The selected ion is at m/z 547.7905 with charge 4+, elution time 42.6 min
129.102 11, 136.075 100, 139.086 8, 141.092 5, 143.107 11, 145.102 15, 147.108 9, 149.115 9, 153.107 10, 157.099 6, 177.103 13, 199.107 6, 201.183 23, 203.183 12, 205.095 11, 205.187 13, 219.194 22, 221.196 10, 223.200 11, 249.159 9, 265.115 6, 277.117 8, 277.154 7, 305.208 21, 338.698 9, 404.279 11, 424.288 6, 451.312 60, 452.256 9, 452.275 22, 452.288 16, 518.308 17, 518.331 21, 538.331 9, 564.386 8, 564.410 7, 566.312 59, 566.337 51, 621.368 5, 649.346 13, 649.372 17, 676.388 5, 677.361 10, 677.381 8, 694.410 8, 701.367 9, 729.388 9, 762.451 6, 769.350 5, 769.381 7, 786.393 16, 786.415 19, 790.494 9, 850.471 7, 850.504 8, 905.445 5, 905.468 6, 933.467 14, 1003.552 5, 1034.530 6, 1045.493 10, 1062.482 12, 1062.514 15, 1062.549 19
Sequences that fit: {"[iTRAQ8plex]-FNYGFEYLGVQDK[iTRAQ8plex]": "firm"}
PTMs: an iTRAQ 8-plex tag on the N-terminus and an iTRAQ 8-plex tag on K13
Mass error: -6.1 ppm
Cleavages seen: 10 of 12
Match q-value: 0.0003
From protein: AAA+ ATPase domain-containing protein (DYNC1H1, A0ABI7XU61)
Residues: 1866-1878
Organism: Felis catus
Order not shown by the fragments: Y7-L8, G9-V10
Identified fragments: 136.08 (imm(Y)) | 305.21 (cleaved tag) | 338.70 (y3-H2O++) | 424.29 (a1) | 451.31 (y1) | 452.28 (b1) | 538.33 (a2) | 566.31 (b2) | 566.34 (y2) | 676.39 (y3-H2O) | 677.38 (y3-NH3) | 694.41 (y3) | 729.39 (b3) | 769.38 (b4-NH3) | 786.42 (b4) | 850.50 (y5) | 933.47 (b5) | 1045.49 (b6-NH3) | 1062.51 (b6)

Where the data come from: The sample was taken from Felis catus. Conditions of this sample: time: 7 days post-infection. Protease used: trypsin. Instrument = TripleTOF 5600.